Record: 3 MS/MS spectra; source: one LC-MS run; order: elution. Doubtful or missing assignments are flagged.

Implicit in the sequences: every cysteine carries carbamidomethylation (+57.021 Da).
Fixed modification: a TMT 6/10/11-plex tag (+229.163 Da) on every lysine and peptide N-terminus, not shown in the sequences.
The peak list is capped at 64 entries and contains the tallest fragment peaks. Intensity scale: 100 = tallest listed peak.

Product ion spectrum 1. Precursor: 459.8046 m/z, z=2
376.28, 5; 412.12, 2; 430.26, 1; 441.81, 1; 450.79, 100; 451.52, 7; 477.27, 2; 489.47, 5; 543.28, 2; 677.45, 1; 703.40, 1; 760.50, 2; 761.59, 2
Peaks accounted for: none
Candidate peptides: unidentified
Neutral mass: 917.595 Da

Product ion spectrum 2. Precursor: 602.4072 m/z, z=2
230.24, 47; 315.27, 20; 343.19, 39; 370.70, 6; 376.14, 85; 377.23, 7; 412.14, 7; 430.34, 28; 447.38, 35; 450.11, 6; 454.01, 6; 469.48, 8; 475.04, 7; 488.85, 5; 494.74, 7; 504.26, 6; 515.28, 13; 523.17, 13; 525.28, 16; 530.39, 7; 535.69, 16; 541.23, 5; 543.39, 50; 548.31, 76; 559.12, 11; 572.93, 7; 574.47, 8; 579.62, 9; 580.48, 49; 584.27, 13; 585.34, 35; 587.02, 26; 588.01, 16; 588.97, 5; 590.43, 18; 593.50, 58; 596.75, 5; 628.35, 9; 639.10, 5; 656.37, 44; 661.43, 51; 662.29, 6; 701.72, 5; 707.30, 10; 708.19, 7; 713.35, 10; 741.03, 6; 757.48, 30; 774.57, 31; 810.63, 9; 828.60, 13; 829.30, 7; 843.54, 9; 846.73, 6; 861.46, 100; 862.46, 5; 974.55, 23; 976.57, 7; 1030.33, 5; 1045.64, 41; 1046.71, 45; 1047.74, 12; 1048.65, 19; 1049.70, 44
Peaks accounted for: 315.27 a(1)+; 343.19 b(1)+; 376.14 y(1)+; 377.23 y(1)+ M+1; 412.14 b(2)-H2O+; 430.34 b(2)+; 447.38 y(2)+; 515.28 a(3)+; 525.28 b(3)-H2O+; 543.39 b(3)+; 593.50 parent-H2O++; 661.43 y(4)+; 662.29 y(4)+ M+1; 757.48 b(5)+; 774.57 y(5)+; 810.63 b(6)-H2O+; 828.60 b(6)+; 843.54 y(6)-H2O+; 861.46 y(6)+; 862.46 y(6)+ M+1
Candidate peptides:
1. LSLTLAK 50%
Neutral mass: 1202.800 Da

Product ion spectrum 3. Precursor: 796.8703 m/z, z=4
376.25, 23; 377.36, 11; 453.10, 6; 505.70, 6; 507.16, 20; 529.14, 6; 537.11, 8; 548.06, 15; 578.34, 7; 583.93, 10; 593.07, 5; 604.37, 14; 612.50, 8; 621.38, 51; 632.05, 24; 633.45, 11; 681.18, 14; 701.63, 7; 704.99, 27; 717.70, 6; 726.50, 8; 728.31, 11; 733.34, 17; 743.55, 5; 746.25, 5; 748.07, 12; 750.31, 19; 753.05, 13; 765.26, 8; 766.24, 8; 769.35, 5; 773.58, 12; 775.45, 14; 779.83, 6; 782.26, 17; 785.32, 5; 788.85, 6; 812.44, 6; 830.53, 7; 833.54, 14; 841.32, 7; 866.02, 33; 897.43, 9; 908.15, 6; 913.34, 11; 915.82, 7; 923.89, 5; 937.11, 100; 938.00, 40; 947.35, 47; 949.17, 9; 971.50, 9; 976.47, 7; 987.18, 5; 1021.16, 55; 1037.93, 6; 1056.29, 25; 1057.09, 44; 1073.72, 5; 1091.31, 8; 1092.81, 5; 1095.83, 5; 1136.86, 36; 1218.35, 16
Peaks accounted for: 376.25 y(1)+; 507.16 y(2)+; 583.93 b(9)++; 604.37 y(3)-NH3+; 612.50 b(10)++; 621.38 y(3)+; 733.34 y(4)-NH3+; 750.31 y(4)+; 866.02 b(15)++; 897.43 y(12)++; 913.34 y(5)+; 947.35 b(16)++; 1021.16 b(17)++; 1056.29 b(18)++ or y(6)-NH3+; 1136.86 b(19)++; 1218.35 b(20)++
Candidate peptides:
1. GLNVM(ox)M(ox)MGAGPAHAMYFACYENMK 40%
2. GLNVM(ox)MM(ox)GAGPAHAMYFACYENMK 30%
3. GLNVMM(ox)M(ox)GAGPAHAMYFACYENMK 30%
Positional isomers that this scan does not fully resolve.
Neutral mass: 3183.452 Da

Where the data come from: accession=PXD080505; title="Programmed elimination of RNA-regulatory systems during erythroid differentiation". Species in the dataset: Homo sapiens and Mus musculus. Experimental condition: material: sorted blood reticulocytes; method: TMT multiplexed, SPS-MS3 with FAIMS; fraction: BPRP fraction 01. Digest: trypsin. The technique used to fragment the peptides was CID. Expect fragment mass errors of up to 0.5 m/z.